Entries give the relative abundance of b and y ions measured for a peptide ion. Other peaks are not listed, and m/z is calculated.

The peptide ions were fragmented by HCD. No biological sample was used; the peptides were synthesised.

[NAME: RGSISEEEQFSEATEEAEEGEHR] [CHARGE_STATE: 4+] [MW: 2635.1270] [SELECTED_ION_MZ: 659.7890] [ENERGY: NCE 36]
mz	RA (%)	label
175.119	37	y1
312.178	39	y2
414.186	9	y7^2+
414.246	31	b4
498.242	37	y4
501.278	35	b5
582.270	8	b10^2+
593.752	19	y10^2+
627.284	34	y5
629.271	22	y11^2+
630.321	82	b6
737.308	17	y13^2+
756.327	37	y6
759.363	100	b7
810.842	7	y14^2+
827.364	59	y7
888.406	57	b8
956.407	55	y8
1016.464	45	b9
1085.449	42	y9
1186.497	35	y10
1257.534	14	y11
1386.577	8	y12
1473.609	11	y13

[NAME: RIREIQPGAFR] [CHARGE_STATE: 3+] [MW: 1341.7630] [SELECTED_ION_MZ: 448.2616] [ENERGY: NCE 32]
mz	RA (%)	label
175.119	37	y1
213.650	8	b3^2+
270.192	3	b2
274.153	25	y5^2+
278.172	21	b4^2+
322.187	5	y2
334.714	7	b5^2+
393.224	5	y3
398.743	27	b6^2+
426.294	1	b3
447.269	2	b7^2+
450.246	26	y4
475.780	22	b8^2+
511.299	47	b9^2+
537.296	3	y9^2+
547.299	100	y5
555.336	2	b4
584.833	17	b10^2+
593.838	23	y10^2+
668.420	5	b5
675.357	5	y6
788.441	7	y7
917.484	3	y8

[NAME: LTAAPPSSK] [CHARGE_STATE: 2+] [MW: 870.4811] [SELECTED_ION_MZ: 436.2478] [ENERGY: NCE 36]
mz	RA (%)	label
147.113	1	y1
215.139	8	b2
234.145	4	y2
258.145	5	y5^2+
321.177	4	y3
418.230	24	y4
515.282	100	y5
586.320	12	y6
657.357	10	y7
758.404	6	y8

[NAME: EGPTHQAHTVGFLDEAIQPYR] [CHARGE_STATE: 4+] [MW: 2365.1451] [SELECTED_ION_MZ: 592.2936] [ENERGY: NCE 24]
mz	RA (%)	label
175.119	6	y1
218.121	8	y3^2+
282.150	4	y4^2+
338.182	2	y2
338.692	10	y5^2+
374.211	1	y6^2+
435.235	85	y3
497.572	2	b14^3+
529.754	1	b10^2+
540.586	6	b15^3+
558.265	3	b11^2+
563.294	71	y4
631.799	13	b12^2+
676.378	24	y5
688.341	14	b13^2+
745.855	31	b14^2+
747.415	6	y6
810.376	62	b15^2+
845.895	100	b16^2+
876.457	2	y7
902.437	8	b17^2+
966.466	2	b18^2+
1058.501	2	b10

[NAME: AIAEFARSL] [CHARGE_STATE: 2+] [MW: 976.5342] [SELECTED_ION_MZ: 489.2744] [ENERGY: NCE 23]
mz	RA (%)	label
185.128	42	b2
219.134	3	y2
256.166	12	b3
297.174	1	y5^2+
375.235	4	y3
385.208	6	b4
397.214	9	y7^2+
446.272	13	y4
453.756	3	y8^2+
532.277	2	b5
593.341	34	y5
722.383	25	y6
759.415	3	b7
793.420	100	y7
846.447	1	b8

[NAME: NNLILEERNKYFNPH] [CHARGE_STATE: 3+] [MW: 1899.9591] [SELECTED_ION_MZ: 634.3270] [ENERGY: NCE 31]
mz	RA (%)	label
156.077	97	y1
229.093	91	b2
253.130	83	y2
342.177	56	b3
367.172	7	y3
455.261	5	b4
514.241	8	y4
538.275	4	y8^2+
602.797	17	y9^2+
667.318	24	y10^2+
677.304	7	y5
723.860	100	y11^2+
780.402	81	y12^2+
805.399	2	y6
836.944	40	y13^2+
873.452	2	b14^2+
893.965	5	y14^2+

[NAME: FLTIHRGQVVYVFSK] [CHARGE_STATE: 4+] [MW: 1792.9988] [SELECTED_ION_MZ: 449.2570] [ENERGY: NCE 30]
mz	RA (%)	label
147.113	36	y1
234.145	64	y2
240.644	2	y4^2+
261.160	23	b2
318.515	9	b8^3+
322.176	5	y5^2+
362.207	12	b3
381.213	92	y3
477.269	100	b8^2+
478.273	19	y12^3+
480.282	37	y4
511.956	2	y13^3+
526.804	90	b9^2+
549.651	2	y14^3+
576.338	38	b10^2+
591.835	2	y10^2+
643.345	71	y5
657.870	8	b11^2+
660.365	16	y11^2+
716.907	7	y12^2+
742.413	3	y6
767.430	3	y13^2+
953.532	7	b8
1052.600	6	b9
1151.668	3	b10

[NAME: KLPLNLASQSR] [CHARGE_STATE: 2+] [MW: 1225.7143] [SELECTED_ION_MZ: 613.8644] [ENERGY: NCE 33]
mz	RA (%)	label
175.119	3	y1
242.186	9	b2
262.151	2	y2
390.210	2	y3
477.242	13	y4
493.275	40	y9^2+
548.279	25	y5
549.817	6	y10^2+
661.363	14	y6
775.406	46	y7
888.490	20	y8
985.543	100	y9
1098.627	7	y10

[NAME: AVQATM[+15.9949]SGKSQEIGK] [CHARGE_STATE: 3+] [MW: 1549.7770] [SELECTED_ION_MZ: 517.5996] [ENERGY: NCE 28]
mz	RA (%)	label
147.113	3	y1
171.113	28	b2
204.134	12	y2
299.171	9	b3
317.218	6	y3
370.208	1	b4
423.738	3	y8^2+
446.261	2	y4
467.254	8	y9^2+
540.771	9	y10^2+
591.295	26	y11^2+
626.814	68	y12^2+
661.352	5	y6
674.332	2	b13^2+
690.843	100	y13^2+
740.377	2	y14^2+
846.468	3	y8
933.500	5	y9
1181.583	2	y11

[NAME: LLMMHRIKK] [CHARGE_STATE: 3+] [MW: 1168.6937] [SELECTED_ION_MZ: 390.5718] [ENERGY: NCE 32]
mz	RA (%)	label
147.113	100	y1
227.175	25	b2
275.208	14	y2
341.230	58	y5^2+
388.292	4	y3
406.750	55	y6^2+
472.270	92	y7^2+
528.812	52	y8^2+
544.393	28	y4
681.452	100	y5
782.416	6	b6
812.492	82	y6
943.533	16	y7

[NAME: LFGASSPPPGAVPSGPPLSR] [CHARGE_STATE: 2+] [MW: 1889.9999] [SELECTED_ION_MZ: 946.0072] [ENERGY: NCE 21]
mz	RA (%)	label
175.119	2	y1
261.160	1	b2
262.151	1	y2
318.181	2	b3
389.218	4	b4
476.250	2	b5
519.291	3	y11^2+
563.282	12	b6
569.341	3	y5
616.343	3	y13^2+
626.362	1	y6
660.335	3	b7
664.870	100	y14^2+
708.386	7	y15^2+
751.902	2	y16^2+
757.388	2	b8
810.447	32	y8
815.931	8	y18^2+
854.441	1	b9
909.515	5	y9
911.462	1	b10
982.499	3	b11
1081.568	16	b12
1134.627	3	y12
1231.679	11	y13
1322.674	2	b15
1328.732	35	y14
1415.764	3	y15
1502.796	2	y16

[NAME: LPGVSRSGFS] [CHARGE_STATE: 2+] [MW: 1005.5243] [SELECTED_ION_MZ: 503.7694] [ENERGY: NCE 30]
mz	RA (%)	label
106.050	1	y1
211.144	4	b2
268.166	1	b3
447.227	100	y9^2+
640.305	7	y6
739.373	3	y7
796.395	20	y8
893.448	7	y9

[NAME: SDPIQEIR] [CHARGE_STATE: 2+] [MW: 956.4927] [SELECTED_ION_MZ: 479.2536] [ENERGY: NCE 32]
mz	RA (%)	label
175.119	10	y1
203.066	14	b2
288.203	19	y2
300.119	7	b3
329.698	2	y5^2+
378.224	86	y6^2+
413.203	3	b4
417.246	13	y3
545.304	100	y4
658.388	42	y5
755.441	63	y6